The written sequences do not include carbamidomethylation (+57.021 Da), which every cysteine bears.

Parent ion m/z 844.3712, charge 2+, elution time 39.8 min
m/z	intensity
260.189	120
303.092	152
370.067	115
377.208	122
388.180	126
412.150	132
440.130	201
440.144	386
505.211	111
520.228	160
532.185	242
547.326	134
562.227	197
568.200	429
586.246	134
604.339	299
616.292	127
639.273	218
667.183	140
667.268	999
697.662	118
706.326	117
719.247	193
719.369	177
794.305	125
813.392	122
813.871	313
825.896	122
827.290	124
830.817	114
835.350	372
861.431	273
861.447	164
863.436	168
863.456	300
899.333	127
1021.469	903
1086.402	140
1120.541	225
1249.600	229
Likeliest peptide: M(ox)EYQVCAADMNVLK
Est. probability: 99%
Modifications: oxidation on M1
Intensity explained: 53%
Bonds covered: 8 of 13
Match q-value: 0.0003
Precursor neutral mass: 1686.728 Da
Residues whose order the peaks leave open: M1-E2, M10-V12, L13-K14
Peak assignments:
ion	m/z
y2 +LK	260.189
y5 +MNV	604.339
y6 +D	719.369
y8 +AA	861.447
y9 +C	1021.469
y10 +V	1120.541
y12^2 +YQ	706.326
b3 +M(ox)EY	440.144
b4 +Q	568.200
b5 +V	667.268
b6 +C	827.290
y11-NH3^2	616.292
a3	412.150
a5	639.273
precursor-H2O^2	835.350

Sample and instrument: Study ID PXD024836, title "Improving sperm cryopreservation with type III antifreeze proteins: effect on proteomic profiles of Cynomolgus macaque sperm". Recorded for this sample: organism: Macaca fascicularis; material: sperm. The digest was prepared with trypsin. Acquisition was done on timsTOF Pro.